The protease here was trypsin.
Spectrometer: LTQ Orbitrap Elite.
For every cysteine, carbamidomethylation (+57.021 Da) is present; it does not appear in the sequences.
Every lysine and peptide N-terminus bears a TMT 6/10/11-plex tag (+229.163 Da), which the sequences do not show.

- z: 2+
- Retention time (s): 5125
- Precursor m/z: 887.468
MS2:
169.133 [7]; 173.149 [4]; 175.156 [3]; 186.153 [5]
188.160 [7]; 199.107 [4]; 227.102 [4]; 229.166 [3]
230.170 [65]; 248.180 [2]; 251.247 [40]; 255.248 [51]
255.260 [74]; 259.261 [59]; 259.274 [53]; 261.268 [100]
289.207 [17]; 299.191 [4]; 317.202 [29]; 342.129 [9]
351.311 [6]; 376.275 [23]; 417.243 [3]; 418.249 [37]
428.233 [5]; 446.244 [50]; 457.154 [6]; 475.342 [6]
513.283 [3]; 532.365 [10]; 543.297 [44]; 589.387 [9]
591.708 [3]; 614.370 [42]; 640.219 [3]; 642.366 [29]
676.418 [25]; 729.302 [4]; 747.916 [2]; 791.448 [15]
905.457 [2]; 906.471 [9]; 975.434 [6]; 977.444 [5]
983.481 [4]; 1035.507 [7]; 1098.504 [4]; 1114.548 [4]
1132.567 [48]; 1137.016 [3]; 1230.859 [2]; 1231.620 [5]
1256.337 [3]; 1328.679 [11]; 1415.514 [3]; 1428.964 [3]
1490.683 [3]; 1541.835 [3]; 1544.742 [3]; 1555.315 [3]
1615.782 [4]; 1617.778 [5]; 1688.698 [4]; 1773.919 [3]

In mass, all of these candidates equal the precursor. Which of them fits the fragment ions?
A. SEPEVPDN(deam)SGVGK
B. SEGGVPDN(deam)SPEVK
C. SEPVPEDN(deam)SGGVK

Option: C; peptide: SEPVPEDN(deam)SGGVK.

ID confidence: firm, 99%
Ions assigned: 230.170 [tag ion], 446.244 [b2], 1132.567 [y9], 543.297 [b3], 614.370 [a4], 418.249 [a2], 317.202 [b1], 642.366 [b4], 676.418 [y5], 376.275 [y1], 289.207 [a1], 791.448 [y6], 1328.679 [y11], 532.365 [y3], 589.387 [y4], 906.471 [y7], 342.129 [internal PED], 1035.507 [y8], 475.342 [y2], 457.154 [internal PEDN(deam)], 428.233 [b2-18], 983.481 [b7], 1114.548 [y9-18], 1098.504 [b8], 1773.919 [p]